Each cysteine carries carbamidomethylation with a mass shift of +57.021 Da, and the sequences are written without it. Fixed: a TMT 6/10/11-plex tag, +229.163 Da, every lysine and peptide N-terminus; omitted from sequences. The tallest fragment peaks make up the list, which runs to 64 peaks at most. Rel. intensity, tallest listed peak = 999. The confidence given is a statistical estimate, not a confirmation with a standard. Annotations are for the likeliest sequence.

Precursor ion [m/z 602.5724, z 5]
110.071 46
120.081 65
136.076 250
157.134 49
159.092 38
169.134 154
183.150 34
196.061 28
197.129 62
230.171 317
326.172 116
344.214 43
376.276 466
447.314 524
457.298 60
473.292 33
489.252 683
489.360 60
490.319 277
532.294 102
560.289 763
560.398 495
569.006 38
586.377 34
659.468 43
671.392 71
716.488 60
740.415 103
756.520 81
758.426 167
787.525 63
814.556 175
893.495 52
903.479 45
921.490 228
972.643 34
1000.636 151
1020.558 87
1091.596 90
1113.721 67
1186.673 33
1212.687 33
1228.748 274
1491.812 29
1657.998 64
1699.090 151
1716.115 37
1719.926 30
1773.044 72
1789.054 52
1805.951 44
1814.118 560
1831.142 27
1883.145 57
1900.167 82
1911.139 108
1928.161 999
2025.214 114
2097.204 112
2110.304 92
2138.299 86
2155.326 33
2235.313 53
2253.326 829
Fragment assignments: y_1 at 376.276, y_2 at 447.314, y_3 at 560.398, y_4 at 659.468, y_5 at 756.520, b_1 at 344.214, b_2 at 457.298, b_3 at 814.556, b_4 at 1000.636, b_5 at 1113.721, b_6 at 1228.748, b_8 at 1699.090, b_9 at 1814.118, b_10 at 1928.161, b_11 at 2025.214, b_12 at 2138.299, b_13 at 2253.326, b_10-17 at 1911.139, b_13-18 at 2235.313, a_4 at 972.643, a_10 at 1900.167, a_12 at 2110.304, internal PV-28 at 169.134, internal PV at 197.129, internal PLD at 326.172, internal KD at 473.292, internal DLK at 586.377, immonium W at 159.092, tag ion at 230.171
Peptide: NLKWLDLKDNPLDPVLAK (confidence 0.99)
Theoretical neutral mass: 3007.8246 Da
Bond coverage: 16 of 17
From protein: Leucine-rich repeat-containing protein 59 (LRRC59, Q96AG4)
Location: 109-126
Protein's organism: Homo sapiens

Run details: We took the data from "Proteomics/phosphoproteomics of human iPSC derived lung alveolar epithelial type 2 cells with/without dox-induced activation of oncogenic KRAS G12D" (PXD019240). The sample under study is from Homo sapiens. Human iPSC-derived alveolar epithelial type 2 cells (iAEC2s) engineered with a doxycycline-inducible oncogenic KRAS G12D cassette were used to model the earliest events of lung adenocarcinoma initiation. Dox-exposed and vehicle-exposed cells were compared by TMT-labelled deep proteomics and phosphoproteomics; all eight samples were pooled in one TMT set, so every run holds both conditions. Recorded for this sample: strain: iPSC line with NKX2-1 GFP and SFTPC tdTomato reporters; material: iPSC-derived alveolar epithelial type 2 cells; genotype: doxycycline-inducible KRAS G12D in AAVS1; extract: whole proteome; tmt mix: doxycycline vs vehicle. The peptides result from digestion with trypsin. Spectra from Q Exactive HF-X. Peaks come from MaxQuant's processed lists, in which most multiply charged fragments are given as 1+.